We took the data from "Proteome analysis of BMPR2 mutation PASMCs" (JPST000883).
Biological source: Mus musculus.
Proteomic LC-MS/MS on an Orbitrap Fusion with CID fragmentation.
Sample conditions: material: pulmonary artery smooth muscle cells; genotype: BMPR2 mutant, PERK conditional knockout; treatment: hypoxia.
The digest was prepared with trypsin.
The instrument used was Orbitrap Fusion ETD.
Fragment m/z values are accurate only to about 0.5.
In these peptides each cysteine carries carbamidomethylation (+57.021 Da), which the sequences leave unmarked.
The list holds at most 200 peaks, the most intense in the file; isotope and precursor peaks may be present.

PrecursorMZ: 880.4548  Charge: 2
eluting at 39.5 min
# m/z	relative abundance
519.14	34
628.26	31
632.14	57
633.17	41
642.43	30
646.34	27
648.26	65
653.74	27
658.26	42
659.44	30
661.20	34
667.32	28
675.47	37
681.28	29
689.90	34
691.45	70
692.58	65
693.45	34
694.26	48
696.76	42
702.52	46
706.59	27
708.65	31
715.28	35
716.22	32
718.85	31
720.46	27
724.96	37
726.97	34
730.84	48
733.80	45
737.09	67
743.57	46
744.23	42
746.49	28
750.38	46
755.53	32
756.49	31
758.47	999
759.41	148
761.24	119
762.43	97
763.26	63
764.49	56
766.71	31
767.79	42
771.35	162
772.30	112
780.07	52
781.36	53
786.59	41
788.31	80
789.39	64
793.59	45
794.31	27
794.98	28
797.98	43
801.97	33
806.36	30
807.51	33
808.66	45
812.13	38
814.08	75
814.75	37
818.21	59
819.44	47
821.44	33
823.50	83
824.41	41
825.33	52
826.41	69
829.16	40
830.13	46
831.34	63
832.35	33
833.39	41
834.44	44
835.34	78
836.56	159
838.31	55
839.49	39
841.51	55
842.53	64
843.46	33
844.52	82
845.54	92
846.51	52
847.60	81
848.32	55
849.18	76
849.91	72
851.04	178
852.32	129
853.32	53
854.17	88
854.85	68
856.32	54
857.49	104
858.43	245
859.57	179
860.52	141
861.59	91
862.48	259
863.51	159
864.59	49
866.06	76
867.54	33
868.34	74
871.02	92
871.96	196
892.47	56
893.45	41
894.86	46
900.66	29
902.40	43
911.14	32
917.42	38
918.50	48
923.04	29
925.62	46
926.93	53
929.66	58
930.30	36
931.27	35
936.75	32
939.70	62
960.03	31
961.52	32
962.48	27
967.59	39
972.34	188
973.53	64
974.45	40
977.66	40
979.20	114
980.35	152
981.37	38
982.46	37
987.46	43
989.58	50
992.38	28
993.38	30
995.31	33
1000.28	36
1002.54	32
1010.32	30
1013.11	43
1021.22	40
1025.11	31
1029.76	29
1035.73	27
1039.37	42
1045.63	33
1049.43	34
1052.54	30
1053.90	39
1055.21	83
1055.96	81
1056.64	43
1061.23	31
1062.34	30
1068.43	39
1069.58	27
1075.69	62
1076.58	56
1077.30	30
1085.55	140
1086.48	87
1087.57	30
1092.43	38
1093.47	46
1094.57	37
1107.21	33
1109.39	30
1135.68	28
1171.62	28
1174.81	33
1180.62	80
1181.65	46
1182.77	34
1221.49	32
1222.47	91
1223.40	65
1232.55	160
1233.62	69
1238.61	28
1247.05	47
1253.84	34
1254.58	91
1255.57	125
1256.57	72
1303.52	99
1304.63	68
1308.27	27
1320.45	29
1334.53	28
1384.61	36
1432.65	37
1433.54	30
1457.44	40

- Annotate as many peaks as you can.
  858.43 is y7 | 972.34 is y8 | 771.35 is y6 | 1232.55 is y10 | 1085.55 is y9 | 1303.52 is y11 | 788.31 is b7 | 1233.62 is y10 M+1 | 1304.63 is y11 M+1 | 973.53 is y8 M+1 | 902.40 is b8 | 658.26 is b6-NH3 | 1432.65 is y12 | 1433.54 is y12 M+1

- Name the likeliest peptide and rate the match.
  {"KAQEAFLNSPLQEER": "near certain, 99%"}